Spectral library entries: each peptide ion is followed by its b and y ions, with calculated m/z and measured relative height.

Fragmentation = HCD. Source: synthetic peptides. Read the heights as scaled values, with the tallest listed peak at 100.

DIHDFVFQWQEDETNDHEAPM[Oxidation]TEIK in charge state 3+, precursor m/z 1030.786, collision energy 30
[481.204, 100] (b4)
[628.273, 89] (b5)
[366.177, 88] (b3)
[727.341, 87] (b6)
[734.375, 67] (y6)
[260.197, 41] (y2)
[1002.468, 39] (b8)
[805.412, 35] (y7)
[874.409, 28] (b7)
[1182.508, 27] (y19++)
[147.113, 26] (y1)
[1044.944, 24] (y17++)
[1188.547, 22] (b9)
[934.455, 20] (y8)
[389.239, 16] (y3)
[490.287, 9] (y4)
[1143.472, 9] (b18++)
[765.841, 9] (y13++)
[1071.514, 8] (y9)
[1108.974, 8] (y18++)
[1305.576, 7] (y21++)
[823.354, 7] (y14++)
[1186.541, 7] (y10)
[887.875, 7] (y15++)
[951.905, 7] (y16++)
[1363.090, 6] (y22++)
[1078.951, 6] (b17++)
[536.261, 5] (y9++)
[701.319, 5] (y12++)

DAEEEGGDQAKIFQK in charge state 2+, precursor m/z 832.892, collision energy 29
[422.240, 100] (y3)
[316.114, 77] (b3)
[1091.584, 74] (y10)
[675.338, 68] (y12++)
[535.324, 61] (y4)
[1243.544, 61] (b12)
[147.113, 59] (y1)
[275.171, 57] (y2)
[739.860, 54] (y13++)
[187.071, 52] (b2)
[775.378, 50] (y14++)
[445.157, 48] (b4)
[1220.627, 43] (y11)
[1390.612, 35] (b13)
[734.456, 33] (y6)
[862.515, 17] (y7)
[574.199, 17] (b5)
[1002.365, 16] (b10)
[1349.670, 15] (y12)
[1130.460, 15] (b11)
[663.419, 13] (y5)
[1034.563, 13] (y9)
[1518.671, 13] (b14)
[610.817, 12] (y11++)

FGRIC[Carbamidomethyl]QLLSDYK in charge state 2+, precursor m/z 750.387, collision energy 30
[1190.599, 100] (b10)
[310.176, 77] (y2)
[988.540, 28] (b8)
[147.113, 25] (y1)
[512.235, 21] (y4)
[875.456, 15] (b7)
[1353.662, 15] (b11)
[425.203, 9] (y3)
[1075.572, 8] (b9)
[625.319, 8] (y5)
[762.372, 8] (b6)
[438.231, 7] (b7++)
[595.803, 7] (b10++)
[494.773, 6] (b8++)
[361.198, 5] (b3)
[634.313, 3] (b5)
[738.403, 3] (y6)
[1026.492, 3] (y8)
[1139.577, 3] (y9)
[677.335, 1] (b11++)
[538.289, 1] (b9++)
[381.689, 1] (b6++)
[676.853, 1] (y11++)

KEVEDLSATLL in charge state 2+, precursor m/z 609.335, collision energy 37
[714.367, 100] (b6)
[601.283, 78] (b5)
[801.399, 71] (b7)
[245.186, 70] (y2)
[872.436, 65] (b8)
[973.484, 56] (b9)
[132.102, 56] (y1)
[486.256, 30] (b4)
[357.213, 22] (b3)
[401.203, 14] (b7++)
[258.145, 14] (b2)
[487.245, 11] (b9++)
[1086.568, 5] (b10)
[346.234, 2] (y3)
[357.687, 2] (b6++)
[301.145, 1] (b5++)
[436.722, 1] (b8++)

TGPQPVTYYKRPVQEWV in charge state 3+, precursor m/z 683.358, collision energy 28
[832.943, 100] (y13++)
[872.954, 13] (b15++)
[384.188, 13] (b4)
[681.357, 13] (b7)
[945.499, 11] (y15++)
[159.076, 11] (b2)
[304.166, 10] (y2)
[118.086, 9] (y1)
[734.883, 8] (y11++)
[757.388, 5] (y6)
[974.010, 5] (y16++)
[913.489, 5] (y7)
[256.129, 4] (b3)
[896.973, 4] (y14++)
[1041.584, 4] (y8)
[808.433, 4] (b14++)
[784.417, 4] (y12++)
[580.309, 4] (b6)
[965.994, 4] (b16++)
[1367.711, 3] (y10)
[1204.647, 2] (y9)
[561.267, 2] (y4)
[660.335, 2] (y5)
[1468.758, 2] (y11)
[1664.880, 1] (y13)

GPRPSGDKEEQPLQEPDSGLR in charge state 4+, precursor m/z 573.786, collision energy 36
[644.336, 100] (y6)
[432.257, 76] (y4)
[591.281, 64] (b11++)
[547.283, 37] (y5)
[322.672, 30] (y6++)
[667.316, 28] (b7)
[901.437, 23] (y8)
[773.379, 21] (y7)
[527.252, 18] (b10++)
[696.349, 18] (b13++)
[311.183, 15] (b3)
[175.119, 13] (y1)
[462.730, 10] (b9++)
[639.807, 8] (b12++)
[345.224, 7] (y3)
[1181.555, 7] (b11)
[394.523, 5] (b11+++)
[924.453, 5] (b9)
[795.411, 5] (b8)
[760.379, 5] (b14++)
[1053.496, 4] (b10)
[495.267, 4] (b5)
[552.289, 4] (b6)
[155.081, 3] (b2)
[288.203, 2] (y2)
[398.209, 2] (b8++)
[824.900, 1] (b15++)
[550.269, 1] (b15+++)
[426.874, 1] (b12+++)
[334.162, 1] (b7++)
[1014.521, 1] (y9)
[276.648, 1] (b6++)
[248.137, 1] (b5++)
[451.222, 1] (y8++)
[713.354, 1] (y19+++)
[351.837, 1] (b10+++)

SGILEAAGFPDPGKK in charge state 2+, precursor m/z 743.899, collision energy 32
[429.282, 100] (y4)
[258.145, 39] (b3)
[987.526, 38] (y10)
[845.452, 35] (y8)
[916.489, 30] (y9)
[641.362, 30] (y6)
[1116.568, 25] (y11)
[846.436, 14] (b9)
[1229.652, 9] (y12)
[371.229, 9] (b4)
[788.430, 8] (y7)
[642.346, 8] (b7)
[571.309, 7] (b6)
[500.271, 7] (b5)
[615.330, 6] (y12++)
[699.367, 4] (b8)
[147.113, 3] (y1)
[1058.515, 3] (b11)
[275.208, 2] (y2)
[544.309, 2] (y5)
[494.267, 2] (y10++)
[558.788, 1] (y11++)
[332.229, 1] (y3)
[671.872, 1] (y13++)
[458.748, 1] (y9++)
[700.383, 1] (y14++)
[145.061, 1] (b2)